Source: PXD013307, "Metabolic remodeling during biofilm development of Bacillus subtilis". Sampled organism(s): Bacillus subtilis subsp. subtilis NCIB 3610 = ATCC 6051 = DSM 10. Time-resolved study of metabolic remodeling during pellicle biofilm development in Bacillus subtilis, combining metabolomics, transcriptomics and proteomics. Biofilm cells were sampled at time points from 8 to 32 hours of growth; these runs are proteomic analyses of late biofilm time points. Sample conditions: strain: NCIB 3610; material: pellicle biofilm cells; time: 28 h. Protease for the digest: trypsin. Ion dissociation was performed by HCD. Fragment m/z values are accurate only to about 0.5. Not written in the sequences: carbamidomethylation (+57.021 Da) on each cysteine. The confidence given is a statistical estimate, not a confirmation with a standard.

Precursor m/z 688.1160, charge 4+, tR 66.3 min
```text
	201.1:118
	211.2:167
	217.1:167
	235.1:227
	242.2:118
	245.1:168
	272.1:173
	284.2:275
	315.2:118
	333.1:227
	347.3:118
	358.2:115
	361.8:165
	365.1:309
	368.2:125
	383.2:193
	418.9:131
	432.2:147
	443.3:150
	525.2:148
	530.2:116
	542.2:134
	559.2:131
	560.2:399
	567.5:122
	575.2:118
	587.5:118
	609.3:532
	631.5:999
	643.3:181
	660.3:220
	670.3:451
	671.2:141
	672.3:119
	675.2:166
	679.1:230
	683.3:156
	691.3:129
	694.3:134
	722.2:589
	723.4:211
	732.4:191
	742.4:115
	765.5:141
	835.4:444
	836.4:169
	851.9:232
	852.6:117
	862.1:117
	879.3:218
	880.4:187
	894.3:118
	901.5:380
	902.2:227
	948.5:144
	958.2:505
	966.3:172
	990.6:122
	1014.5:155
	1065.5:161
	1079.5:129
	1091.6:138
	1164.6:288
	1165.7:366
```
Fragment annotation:
y2 +WK 333.1
y3 +V 432.2
y5 +FD 694.3
y6++ +A 383.2
y7 +E 894.3
y14++ 851.9
y15++ +V 901.5
y16++ +L 958.2
y17++ +L 1014.5
b3 +HNL 365.1
b5 +PF 609.3
b6 +L 722.2
b6++ 361.8
b7 +L 835.4
b8 +L 948.5
y4-NH3 or y13+++ 530.2
b6 iso1 723.4
Sequences that fit:
* HNLPFLLLVDDEHKLAEAFDVWK, 0.99
Mods: none; Calculated monoisotopic mass: 2748.4275 Da; Error: +2.7 ppm; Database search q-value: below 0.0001; Order taken from the database: H1-L3, P4-F5, D10-A16, F19-D20, W22-K23